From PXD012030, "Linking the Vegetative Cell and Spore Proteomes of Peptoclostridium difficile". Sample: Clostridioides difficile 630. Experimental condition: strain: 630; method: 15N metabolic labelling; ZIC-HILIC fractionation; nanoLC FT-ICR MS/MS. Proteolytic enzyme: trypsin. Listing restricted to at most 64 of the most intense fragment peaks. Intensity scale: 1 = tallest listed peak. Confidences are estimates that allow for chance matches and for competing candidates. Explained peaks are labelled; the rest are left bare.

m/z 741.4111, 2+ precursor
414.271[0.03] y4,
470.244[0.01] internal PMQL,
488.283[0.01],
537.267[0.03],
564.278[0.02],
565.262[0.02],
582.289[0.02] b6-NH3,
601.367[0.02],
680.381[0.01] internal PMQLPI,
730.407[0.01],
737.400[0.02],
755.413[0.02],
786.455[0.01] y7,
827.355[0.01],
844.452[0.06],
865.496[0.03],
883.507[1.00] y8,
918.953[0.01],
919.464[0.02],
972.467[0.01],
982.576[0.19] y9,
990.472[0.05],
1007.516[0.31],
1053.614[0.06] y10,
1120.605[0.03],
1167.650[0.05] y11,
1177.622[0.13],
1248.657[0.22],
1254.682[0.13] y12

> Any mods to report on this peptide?
The answer is no.

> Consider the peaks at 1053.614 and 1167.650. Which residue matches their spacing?
That is a gap of 114.036, so it matches asparagine (N) (residue mass 114.043).

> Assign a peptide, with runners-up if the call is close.
LNSNAVPMQLPIGK
Confidence: almost certain, 99%

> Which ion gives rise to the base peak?
The peak at m/z 883.507 is y8: the last 8 residues (PMQLPIGK), charge 1+.